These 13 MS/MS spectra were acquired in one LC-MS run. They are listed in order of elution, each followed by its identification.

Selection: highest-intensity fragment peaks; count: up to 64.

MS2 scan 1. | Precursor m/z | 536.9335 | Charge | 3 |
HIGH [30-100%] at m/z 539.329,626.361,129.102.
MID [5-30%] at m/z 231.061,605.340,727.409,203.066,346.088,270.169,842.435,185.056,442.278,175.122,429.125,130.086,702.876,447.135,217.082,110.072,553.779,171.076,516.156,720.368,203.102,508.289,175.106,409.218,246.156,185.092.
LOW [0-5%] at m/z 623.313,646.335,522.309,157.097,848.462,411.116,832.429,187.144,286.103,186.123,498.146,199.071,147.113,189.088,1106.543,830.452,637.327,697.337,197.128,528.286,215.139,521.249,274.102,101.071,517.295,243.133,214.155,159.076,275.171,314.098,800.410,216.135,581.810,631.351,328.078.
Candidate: SKGETPEEKDFSVR (good, 90%)
Monoisotopic mass: 1607.7791 Da
Annotation:
mz,ion
175.122,y1+
216.135,b2+
508.289,y4+
553.779,y9++
623.313,y5+
697.337,y12++
1106.543,y9+
Probably mixed in: TTLEEGKKDPVAYR [z=3] - b2+ 203.102, y3+ 409.218, y5+ 605.340, y6+ 720.368, y7+ 848.462

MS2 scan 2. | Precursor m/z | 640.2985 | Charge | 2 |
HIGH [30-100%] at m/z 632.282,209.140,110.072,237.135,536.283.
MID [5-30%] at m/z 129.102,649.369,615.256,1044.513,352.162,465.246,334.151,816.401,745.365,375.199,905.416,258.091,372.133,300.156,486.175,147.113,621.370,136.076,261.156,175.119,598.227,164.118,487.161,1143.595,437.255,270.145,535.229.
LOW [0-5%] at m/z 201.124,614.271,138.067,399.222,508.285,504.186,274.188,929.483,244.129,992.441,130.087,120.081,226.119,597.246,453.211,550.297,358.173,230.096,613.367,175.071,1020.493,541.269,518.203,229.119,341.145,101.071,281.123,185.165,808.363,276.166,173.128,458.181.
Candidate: SSLSPNNFDGNK (good, 85%); alternatively other (speculative, 15%)
Monoisotopic mass: 1278.5840 Da
Annotation:
mz,ion
120.081,immonium F
129.102,y1-H2O+
130.087,y1-NH3+
147.113,y1+
175.071,b2+
244.129,y2-NH3+
261.156,y2+
270.145,b3-H2O+
453.211,y8++
808.363,y7+
905.416,y8+
992.441,y9+

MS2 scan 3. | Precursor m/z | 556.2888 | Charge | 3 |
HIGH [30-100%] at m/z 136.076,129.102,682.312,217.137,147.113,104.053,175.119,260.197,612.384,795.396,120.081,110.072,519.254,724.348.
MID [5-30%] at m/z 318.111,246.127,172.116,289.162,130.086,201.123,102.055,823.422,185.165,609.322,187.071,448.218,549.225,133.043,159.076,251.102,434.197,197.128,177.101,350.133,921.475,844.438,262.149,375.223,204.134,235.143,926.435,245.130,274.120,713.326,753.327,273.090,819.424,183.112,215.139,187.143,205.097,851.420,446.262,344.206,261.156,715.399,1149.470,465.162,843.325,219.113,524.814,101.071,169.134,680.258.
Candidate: KKTEDLEVDYADLK (firm, 99%)
Monoisotopic mass: 1665.8461 Da
Annotation:
mz,ion
102.055,immonium E
129.102,b2++
130.086,y1-NH3+
136.076,immonium Y
147.113,y1+
235.143,b4-H2O++
260.197,y2+
350.133,int. DYA
375.223,y3+
446.262,y4+
465.162,int. DYAD
609.322,y5+
715.399,b6+
724.348,y6+
823.422,y7+
844.438,b7+
Probably mixed in: DAMLYAGESR [z=2] - y1+ 175.119, b2+ 187.071, y2+ 262.149, b3+ 318.111, y4+ 448.218, y5+ 519.254, y6+ 682.312, y7+ 795.396, y8+ 926.435

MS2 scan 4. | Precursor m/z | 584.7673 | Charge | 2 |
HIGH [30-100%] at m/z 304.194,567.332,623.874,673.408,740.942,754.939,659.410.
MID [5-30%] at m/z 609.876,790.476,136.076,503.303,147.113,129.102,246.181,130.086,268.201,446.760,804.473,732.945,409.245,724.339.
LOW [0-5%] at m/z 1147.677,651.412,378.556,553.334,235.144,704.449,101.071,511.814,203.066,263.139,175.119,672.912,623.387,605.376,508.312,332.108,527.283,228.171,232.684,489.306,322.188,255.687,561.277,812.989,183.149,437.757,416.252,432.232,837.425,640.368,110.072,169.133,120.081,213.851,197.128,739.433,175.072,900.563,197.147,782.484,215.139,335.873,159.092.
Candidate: SDELYEAWR (good, 90%)
Monoisotopic mass: 1167.5197 Da
Annotation:
mz,ion
136.076,immonium Y
159.092,immonium W
175.072,a2+
175.119,y1+
203.066,b2+
332.108,b3+
432.232,y3+
561.277,y4+
724.339,y5+
837.425,y6+

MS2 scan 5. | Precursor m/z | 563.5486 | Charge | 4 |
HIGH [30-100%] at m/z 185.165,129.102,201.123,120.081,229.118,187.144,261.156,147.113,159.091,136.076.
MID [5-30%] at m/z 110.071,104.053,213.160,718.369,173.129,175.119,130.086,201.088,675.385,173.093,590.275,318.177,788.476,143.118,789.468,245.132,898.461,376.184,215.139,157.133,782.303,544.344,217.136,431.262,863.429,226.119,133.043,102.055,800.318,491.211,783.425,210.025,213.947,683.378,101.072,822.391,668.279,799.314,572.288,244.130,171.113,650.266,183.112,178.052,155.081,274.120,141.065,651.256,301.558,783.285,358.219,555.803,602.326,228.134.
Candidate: LVEALC(+57.02)AEHGINLIKVDDNK (firm, 99%)
Monoisotopic mass: 2250.1678 Da
Annotation:
mz,ion
102.055,immonium E
110.071,immonium H
129.102,y1-H2O+
130.086,y1-NH3+
133.043,immonium C(cam)
147.113,y1+
185.165,a2+
213.160,b2+
244.130,y2-NH3+
261.156,y2+
376.184,y3+
491.211,y4+
590.275,y5+
683.378,y12++
718.369,y6+
783.425,y14++
863.429,y15++
Probably mixed in: QHSNSNMVIMLIGNK [z=3] - y3+ 318.177, y4+ 431.262, y5+ 544.344, y6+ 675.385, b7+ 799.314

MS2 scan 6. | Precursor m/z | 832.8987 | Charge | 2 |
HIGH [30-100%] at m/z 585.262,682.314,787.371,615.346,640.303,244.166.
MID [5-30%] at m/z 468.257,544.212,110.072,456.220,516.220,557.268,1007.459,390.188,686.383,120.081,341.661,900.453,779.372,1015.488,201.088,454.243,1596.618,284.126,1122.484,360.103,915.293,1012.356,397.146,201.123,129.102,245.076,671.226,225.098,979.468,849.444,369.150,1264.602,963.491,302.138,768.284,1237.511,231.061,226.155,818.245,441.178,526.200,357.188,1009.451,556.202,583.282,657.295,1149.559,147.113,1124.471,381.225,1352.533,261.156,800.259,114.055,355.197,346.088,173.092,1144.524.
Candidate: AETVDWNYAPSGLNK (firm, 99%)
Monoisotopic mass: 1663.7842 Da
Annotation:
mz,ion
129.102,y1-H2O+
147.113,y1+
173.092,a2+
201.088,b2+
261.156,y2+
284.126,b3-H2O+
302.138,b3+
516.220,b5+
615.346,y6+
686.383,y7+
849.444,y8+
963.491,y9+
1149.559,y10+
1264.602,y11+

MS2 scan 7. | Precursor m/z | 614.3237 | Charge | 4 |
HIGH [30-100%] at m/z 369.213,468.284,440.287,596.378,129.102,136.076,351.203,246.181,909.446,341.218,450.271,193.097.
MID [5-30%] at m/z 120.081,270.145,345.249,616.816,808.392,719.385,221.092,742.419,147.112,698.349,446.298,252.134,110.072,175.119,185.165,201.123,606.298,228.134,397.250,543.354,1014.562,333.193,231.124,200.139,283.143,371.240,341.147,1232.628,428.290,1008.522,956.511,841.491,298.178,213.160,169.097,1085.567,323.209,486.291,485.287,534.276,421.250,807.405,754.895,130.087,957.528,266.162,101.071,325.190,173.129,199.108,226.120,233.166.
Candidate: KHPDQILNLYFEDVKENPVR (firm, 99%)
Monoisotopic mass: 2453.2703 Da
Annotation:
mz,ion
101.071,immonium Q
110.072,immonium H
120.081,immonium F
136.076,immonium Y
175.119,y1+
266.162,b2+
341.147,int. PDQ
341.218,int. ILN
371.240,y3+
421.250,y7++
485.287,y4+
534.276,y9-H2O++
606.298,b5+
616.816,y10++
698.349,y11++
719.385,b6+
742.419,y6+
754.895,y12++
807.405,b13++
841.491,y7+
956.511,y8+
1085.567,y9+
1232.628,y10+

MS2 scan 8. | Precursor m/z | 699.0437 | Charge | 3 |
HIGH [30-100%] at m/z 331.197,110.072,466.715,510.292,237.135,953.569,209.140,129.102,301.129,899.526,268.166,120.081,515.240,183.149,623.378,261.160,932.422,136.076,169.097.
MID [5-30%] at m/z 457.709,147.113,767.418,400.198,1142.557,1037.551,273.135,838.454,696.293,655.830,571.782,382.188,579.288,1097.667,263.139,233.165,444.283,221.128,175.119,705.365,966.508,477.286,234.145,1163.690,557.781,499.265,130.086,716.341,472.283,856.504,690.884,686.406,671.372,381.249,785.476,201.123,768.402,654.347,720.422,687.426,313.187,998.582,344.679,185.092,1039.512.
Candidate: HVIDNHTDPIPAVLEIPSK (firm, 99%)
Monoisotopic mass: 2094.1110 Da
Annotation:
mz,ion
110.072,immonium H
129.102,y1-H2O+
130.086,y1-NH3+
147.113,y1+
169.097,int. PA
185.092,int. PS
209.140,a2+
234.145,y2+
237.135,b2+
268.166,int. PAV
313.187,y3-H2O+
331.197,y3+
381.249,int. IPAV
400.198,b7-H2O++
444.283,y4+
457.709,b8-H2O++
466.715,b8++
477.286,y9++
510.292,int. PAVLE
515.240,b9++
571.782,b10++
579.288,b5+
623.378,int. PAVLEI
655.830,b12++
686.406,y6+
705.365,b13++
716.341,b6+
785.476,y7+
932.422,b8+
953.569,y9+
1142.557,b10+

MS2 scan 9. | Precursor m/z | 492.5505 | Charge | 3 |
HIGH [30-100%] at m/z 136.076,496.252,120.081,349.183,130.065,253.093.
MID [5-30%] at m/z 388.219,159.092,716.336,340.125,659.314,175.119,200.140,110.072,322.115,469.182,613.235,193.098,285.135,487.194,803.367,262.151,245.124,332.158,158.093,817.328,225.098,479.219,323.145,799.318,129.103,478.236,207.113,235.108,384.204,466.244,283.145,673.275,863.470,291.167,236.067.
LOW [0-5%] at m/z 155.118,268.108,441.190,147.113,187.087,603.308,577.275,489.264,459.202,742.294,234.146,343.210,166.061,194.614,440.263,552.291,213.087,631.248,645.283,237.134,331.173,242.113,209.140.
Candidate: DHSFWSGYFSSR (firm, 99%)
Monoisotopic mass: 1474.6266 Da
Annotation:
mz,ion
110.072,immonium H
120.081,immonium F
136.076,immonium Y
158.093,y1-NH3+
159.092,immonium W
175.119,y1+
207.113,int. SF-CO
225.098,a2+
235.108,int. SF
245.124,y2-NH3+
253.093,b2+
262.151,y2+
322.115,b3-H2O+
331.173,y3-H2O+
332.158,y3-NH3+
340.125,b3+
349.183,y3+
459.202,a4+
469.182,b4-H2O+
478.236,y4-H2O+
487.194,b4+
496.252,y4+
645.283,a5+
659.314,y5+
673.275,b5+
716.336,y6+
742.294,b6-H2O+
799.318,b7-H2O+
803.367,y7+
817.328,b7+

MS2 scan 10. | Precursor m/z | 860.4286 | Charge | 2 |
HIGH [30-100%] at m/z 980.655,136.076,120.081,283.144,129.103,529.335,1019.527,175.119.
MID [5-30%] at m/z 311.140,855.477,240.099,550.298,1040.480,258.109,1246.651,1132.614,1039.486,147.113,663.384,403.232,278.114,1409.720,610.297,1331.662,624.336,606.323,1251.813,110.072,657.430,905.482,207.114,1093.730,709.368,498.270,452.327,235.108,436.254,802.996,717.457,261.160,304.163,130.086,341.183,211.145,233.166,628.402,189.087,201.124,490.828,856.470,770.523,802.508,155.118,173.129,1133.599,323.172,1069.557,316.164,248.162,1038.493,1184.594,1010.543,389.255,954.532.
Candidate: YFYNLNNQIFVER (firm, 99%)
Monoisotopic mass: 1718.8417 Da
Annotation:
mz,ion
120.081,immonium F
136.076,immonium Y
175.119,y1+
283.144,a2+
304.163,y2+
311.140,b2+
403.232,y3+
550.298,y4+
663.384,y5+
905.482,y7+
1019.527,y8+
1132.614,y9+
1246.651,y10+
1409.720,y11+

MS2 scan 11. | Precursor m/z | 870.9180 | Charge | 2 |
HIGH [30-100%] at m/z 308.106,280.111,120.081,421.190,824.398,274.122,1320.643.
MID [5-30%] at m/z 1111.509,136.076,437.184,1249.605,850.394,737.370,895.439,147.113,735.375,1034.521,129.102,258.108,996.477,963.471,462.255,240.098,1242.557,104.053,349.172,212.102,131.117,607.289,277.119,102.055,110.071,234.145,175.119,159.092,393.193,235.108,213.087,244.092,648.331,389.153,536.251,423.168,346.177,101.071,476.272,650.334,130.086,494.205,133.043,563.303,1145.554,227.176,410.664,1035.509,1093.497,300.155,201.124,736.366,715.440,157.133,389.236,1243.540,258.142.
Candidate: C(+57.02)FIASQAIDC(+57.02)LLDSK (firm, 99%)
Monoisotopic mass: 1739.8222 Da
Annotation:
mz,ion
101.071,immonium Q
120.081,immonium F
129.102,y1-H2O+
130.086,y1-NH3+
133.043,a1+
147.113,y1+
227.176,int. LL
234.145,y2+
274.122,int. C(+57.02)L
280.111,a2+
300.155,int. AID
308.106,b2+
349.172,y3+
393.193,a3+
421.190,b3+
462.255,y4+
735.375,y6+
850.394,y7+
963.471,y8+
1034.521,y9+
1145.554,y10-NH3+
1249.605,y11+
1320.643,y12+

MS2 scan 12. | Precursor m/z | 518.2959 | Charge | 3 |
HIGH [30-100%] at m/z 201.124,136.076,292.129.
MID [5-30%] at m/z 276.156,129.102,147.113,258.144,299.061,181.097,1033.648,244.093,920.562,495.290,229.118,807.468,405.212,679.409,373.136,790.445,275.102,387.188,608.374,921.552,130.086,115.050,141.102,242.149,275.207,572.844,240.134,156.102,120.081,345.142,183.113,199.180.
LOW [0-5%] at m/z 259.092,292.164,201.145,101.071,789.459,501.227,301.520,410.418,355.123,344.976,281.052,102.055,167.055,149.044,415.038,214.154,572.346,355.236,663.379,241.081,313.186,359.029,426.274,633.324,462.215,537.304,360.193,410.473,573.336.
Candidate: DIYQLIQALGYKK (firm, 99%)
Monoisotopic mass: 1551.8661 Da
Annotation:
mz,ion
101.071,immonium Q
129.102,y1-H2O+
130.086,y1-NH3+
136.076,immonium Y
147.113,y1+
201.124,a2+
214.154,int. QL-CO
229.118,b2+
242.149,int. QL
275.207,y2+
292.129,int. YQ
292.164,int. YK
313.186,int. IQA
355.236,int. QLI
405.212,int. IYQ
426.274,int. LIQA
495.290,y4+
572.844,y10-NH3++
608.374,y5+
633.324,b5+
679.409,y6+
790.445,y7-NH3+
807.468,y7+
920.562,y8+
1033.648,y9+

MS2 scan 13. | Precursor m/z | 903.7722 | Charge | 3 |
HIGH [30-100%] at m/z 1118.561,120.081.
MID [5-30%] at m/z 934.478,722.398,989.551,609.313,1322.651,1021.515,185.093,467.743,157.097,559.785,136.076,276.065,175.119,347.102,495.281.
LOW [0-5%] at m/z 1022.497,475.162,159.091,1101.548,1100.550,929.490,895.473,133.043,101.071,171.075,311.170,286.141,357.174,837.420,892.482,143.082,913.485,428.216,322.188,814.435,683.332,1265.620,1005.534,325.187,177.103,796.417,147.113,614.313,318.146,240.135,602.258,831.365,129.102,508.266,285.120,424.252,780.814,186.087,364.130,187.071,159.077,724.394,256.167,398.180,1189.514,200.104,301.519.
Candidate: AALGDSVSLVC(+57.02)DAQGFPSPDITWFR (firm, 99%)
Monoisotopic mass: 2708.2905 Da
Annotation:
mz,ion
101.071,immonium Q
120.081,immonium F
133.043,immonium C(cam)
143.082,b2+
157.097,int. PS-CO
159.077,int. DA-CO
159.091,immonium W
175.119,y1+
185.093,int. PS
186.087,int. QG
187.071,int. DA
200.104,int. AQ
256.167,b3+
276.065,int. C(+57.02)D
286.141,int. LGD
322.188,y2+
347.102,int. C(+57.02)DA
357.174,int. ALGD
428.216,b5+
467.743,y7++
475.162,int. C(+57.02)DAQ
508.266,y3+
559.785,y9++
609.313,y4+
614.313,b7+
683.332,b8-H2O+
722.398,y5+
796.417,b9-H2O+
814.435,b9+
837.420,y6+
934.478,y7+
1021.515,y8+
1100.550,y9-H2O+
1101.548,y9-NH3+
1118.561,y9+
1265.620,y10+
1322.651,y11+

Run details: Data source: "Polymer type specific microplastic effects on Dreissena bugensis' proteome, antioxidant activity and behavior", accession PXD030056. Organism(s): Dreissena rostriformis bugensis. Recorded for this sample: material: digestive gland. The protein sample was treated with trypsin for digestion. Acquired on Q Exactive HF-X.